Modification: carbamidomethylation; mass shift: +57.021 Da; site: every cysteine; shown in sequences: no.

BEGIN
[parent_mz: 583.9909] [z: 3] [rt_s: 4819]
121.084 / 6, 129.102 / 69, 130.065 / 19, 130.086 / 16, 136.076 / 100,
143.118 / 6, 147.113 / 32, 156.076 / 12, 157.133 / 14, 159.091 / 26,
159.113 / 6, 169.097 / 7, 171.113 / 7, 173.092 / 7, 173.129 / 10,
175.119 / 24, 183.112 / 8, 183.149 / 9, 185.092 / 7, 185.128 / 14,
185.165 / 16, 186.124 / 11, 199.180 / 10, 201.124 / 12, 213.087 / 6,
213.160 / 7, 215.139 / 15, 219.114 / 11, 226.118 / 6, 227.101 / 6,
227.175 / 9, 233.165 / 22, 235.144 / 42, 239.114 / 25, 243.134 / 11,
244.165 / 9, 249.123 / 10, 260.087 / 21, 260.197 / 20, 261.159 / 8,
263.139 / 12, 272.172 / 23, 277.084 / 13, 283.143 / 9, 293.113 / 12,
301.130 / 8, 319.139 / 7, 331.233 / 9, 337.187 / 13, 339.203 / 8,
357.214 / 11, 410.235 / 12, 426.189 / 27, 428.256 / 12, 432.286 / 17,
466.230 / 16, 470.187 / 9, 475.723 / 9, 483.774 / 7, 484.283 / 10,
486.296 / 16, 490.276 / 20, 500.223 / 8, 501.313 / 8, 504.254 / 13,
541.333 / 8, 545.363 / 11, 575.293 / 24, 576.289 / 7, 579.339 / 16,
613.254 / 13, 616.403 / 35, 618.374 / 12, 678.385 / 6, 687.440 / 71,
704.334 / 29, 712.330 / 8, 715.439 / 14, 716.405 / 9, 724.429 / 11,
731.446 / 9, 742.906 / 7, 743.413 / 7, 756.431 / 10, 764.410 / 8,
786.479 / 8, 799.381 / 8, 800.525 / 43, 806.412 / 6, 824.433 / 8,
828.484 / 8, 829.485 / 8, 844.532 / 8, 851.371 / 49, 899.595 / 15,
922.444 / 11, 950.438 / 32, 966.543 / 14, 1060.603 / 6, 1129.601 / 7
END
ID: THPPAAEM[+15.9949]VLAAITALK 0.99
Elemental formula: C78H132N20O23S
Calculated monoisotopic mass: 1748.9495 Da
Error: +0.8 ppm
Explained intensity: 41%
Bonds covered: 13 of 16
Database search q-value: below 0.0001
Precursor neutral mass: 1748.951 Da
Residues the ladder does not order: T1-H2, P3-A5
Peak annotations: y7 at 687.440 | y1-H2O at 129.102 | b8 at 851.371 | y8 at 800.525 | y6 at 616.403 | y1 at 147.113 | b9 at 950.438 | b7 at 704.334 | b8(2+) at 426.189 | b2 at 239.114 | b6 at 575.293 | y2 at 260.197 | y4 at 432.286 | int PPAAE at 466.230 | y1-NH3 at 130.086 | y11-H2O(2+) at 579.339 | y9 at 899.595 | int PPAA at 337.187 | b5 at 504.254 | int AAIT at 357.214 | a9 at 922.444 | y5 at 545.363 | y15-CH4SO(2+) at 724.429 | y15(2+) at 756.431 | b9(2+) at 475.723 | y3 at 331.233

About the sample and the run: The sample was obtained from Nasonia vitripennis. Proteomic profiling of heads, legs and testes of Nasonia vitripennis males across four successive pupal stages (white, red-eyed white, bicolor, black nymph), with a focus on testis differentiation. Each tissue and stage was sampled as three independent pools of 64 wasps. Digestion protease: trypsin. Instrument: Q Exactive HF.